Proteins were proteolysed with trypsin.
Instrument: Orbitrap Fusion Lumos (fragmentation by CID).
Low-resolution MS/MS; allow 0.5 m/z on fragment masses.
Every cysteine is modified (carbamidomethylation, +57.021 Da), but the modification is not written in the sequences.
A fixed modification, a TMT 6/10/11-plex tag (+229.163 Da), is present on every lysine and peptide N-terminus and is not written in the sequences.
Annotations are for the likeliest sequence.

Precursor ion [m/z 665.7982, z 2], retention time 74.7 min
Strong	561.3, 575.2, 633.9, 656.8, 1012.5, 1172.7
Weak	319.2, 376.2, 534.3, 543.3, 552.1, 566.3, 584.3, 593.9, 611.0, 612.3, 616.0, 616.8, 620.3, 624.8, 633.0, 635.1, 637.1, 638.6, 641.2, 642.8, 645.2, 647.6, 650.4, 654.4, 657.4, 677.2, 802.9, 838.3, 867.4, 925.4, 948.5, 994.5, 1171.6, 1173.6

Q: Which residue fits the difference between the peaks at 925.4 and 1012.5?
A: Measured gap 87.1 versus residue mass 87.0: a match to serine (S).

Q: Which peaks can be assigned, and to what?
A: y2 +HY = 319.2 | y6 = 677.2 | b3 +NM[Oxidation]Y = 654.4 | b5 +PS = 838.3 | b6 +S = 925.4 | b7 +S = 1012.5 | b8²⁺ +H = 575.2 | b7-H2O = 994.5 | b8-H2O²⁺ = 566.3 | precursor-H2O²⁺ = 656.8

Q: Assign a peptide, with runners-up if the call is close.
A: NM[Oxidation]YPSSSHY
Confidence in the match: 99%